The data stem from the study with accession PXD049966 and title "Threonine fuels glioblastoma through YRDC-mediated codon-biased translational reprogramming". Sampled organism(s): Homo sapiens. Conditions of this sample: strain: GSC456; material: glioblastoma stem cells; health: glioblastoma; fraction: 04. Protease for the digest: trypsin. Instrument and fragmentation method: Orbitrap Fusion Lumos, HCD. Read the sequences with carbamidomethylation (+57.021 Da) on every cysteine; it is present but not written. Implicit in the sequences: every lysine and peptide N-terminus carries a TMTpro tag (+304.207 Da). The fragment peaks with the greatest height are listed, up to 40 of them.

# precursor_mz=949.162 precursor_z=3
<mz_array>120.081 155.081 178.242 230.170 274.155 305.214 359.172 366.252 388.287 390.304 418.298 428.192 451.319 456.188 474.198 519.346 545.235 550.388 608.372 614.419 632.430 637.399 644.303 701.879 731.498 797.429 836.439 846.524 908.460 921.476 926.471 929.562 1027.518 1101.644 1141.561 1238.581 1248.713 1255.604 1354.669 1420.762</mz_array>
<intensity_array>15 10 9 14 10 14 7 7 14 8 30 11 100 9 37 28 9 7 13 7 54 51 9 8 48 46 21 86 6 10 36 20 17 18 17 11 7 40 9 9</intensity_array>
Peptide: LTIVDTPGFGDAVNNTECWK
Conf.: 0.99
Chemical formula: C114[13C]14H199N27[15N]4O39S
Calculated mass: 2844.4613 Da
Share of listed intensity explained: 84%
Cleavages seen: 16 of 19
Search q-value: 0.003
Measured neutral mass: 2844.464 Da
Explained peaks: 120.081 imm. F; 155.081 int. PG; 305.214 intact tag; 359.172 int. PGFG; 390.304 a1; 418.298 b1; 451.319 y1; 474.198 int. PGFGD; 519.346 b2; 545.235 int. PGFGDA; 614.419 b3-18; 632.430 b3; 637.399 y2; 731.498 b4; 797.429 y3; 846.524 b5; 908.460 y4-18; 926.471 y4; 929.562 b6-18; 1027.518 y5; 1101.644 b8; 1141.561 y6; 1238.581 y7-17; 1248.713 b9; 1255.604 y7; 1354.669 y8; 1420.762 b11